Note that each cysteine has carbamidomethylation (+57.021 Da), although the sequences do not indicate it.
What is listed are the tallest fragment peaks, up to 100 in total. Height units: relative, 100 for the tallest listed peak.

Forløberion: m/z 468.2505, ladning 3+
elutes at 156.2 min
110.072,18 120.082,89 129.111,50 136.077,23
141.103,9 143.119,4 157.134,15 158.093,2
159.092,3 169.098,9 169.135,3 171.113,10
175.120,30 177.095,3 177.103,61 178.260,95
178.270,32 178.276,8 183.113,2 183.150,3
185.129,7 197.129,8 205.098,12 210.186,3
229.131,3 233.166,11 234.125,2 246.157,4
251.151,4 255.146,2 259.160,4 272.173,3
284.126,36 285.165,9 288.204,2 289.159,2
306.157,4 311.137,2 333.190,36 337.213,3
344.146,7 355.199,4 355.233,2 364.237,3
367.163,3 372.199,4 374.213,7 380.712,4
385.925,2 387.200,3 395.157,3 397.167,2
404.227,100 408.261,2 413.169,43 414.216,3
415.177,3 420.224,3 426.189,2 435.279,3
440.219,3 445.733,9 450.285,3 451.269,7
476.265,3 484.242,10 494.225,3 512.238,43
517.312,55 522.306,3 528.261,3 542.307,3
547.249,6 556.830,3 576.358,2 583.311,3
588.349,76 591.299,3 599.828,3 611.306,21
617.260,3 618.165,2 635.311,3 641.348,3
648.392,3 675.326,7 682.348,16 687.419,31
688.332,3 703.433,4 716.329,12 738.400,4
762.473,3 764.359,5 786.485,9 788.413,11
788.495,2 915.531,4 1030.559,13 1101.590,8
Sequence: GFPADEVVALASAR [near certain]
Elemental formula: C62H99N17O20
Monoisotopic mass: 1401.7252 Da
Error: +3.2 ppm
Cleavages seen: 12 of 13
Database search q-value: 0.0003
Protein match: Aspartate-semialdehyde dehydrogenase (asd, Q2K2U3)
Protein positions: 26-39
Taxon: Rhizobium etli
Measured neutral mass: 1401.730 Da
Order taken from the database: G1-F2
Peak assignments:
* 120.082 = imm(F)
* 141.103 = internal-PA-CO
* 143.119 = internal-VA-CO
* 157.134 = internal-AL-CO
* 158.093 = y1-NH3
* 169.098 = internal-PA
* 171.113 = internal-VA
* 175.120 = y1
* 177.103 = a2
* 185.129 = internal-AL
* 205.098 = b2
* 229.131 = y2-NH3
* 246.157 = y2
* 259.160 = y5^2
* 284.126 = internal-PAD
* 333.190 = y3
* 344.146 = internal-DEV
* 355.233 = internal-VALA
* 387.200 = y4-NH3
* 404.227 = y4
* 413.169 = internal-PADE
* 512.238 = internal-PADEV
* 517.312 = y5
* 588.349 = y6
* 599.828 = y12^2
* 611.306 = internal-PADEVV
* 617.260 = b6
* 687.419 = y7
* 688.332 = a7
* 716.329 = b7
* 786.485 = y8
* 915.531 = y9
* 1030.559 = y10
* 1101.590 = y11

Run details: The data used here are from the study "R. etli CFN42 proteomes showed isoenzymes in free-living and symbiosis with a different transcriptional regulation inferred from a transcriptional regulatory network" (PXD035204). Biological source: Rhizobium etli CFN 42. Sample conditions: strain: CFN42; material: bacteroids from root nodules; setting: symbiosis with Phaseolus vulgaris; time: 18 days post-inoculation. Enzyme: trypsin. For these measurements the instrument was LTQ and fragmentation was done by HCD.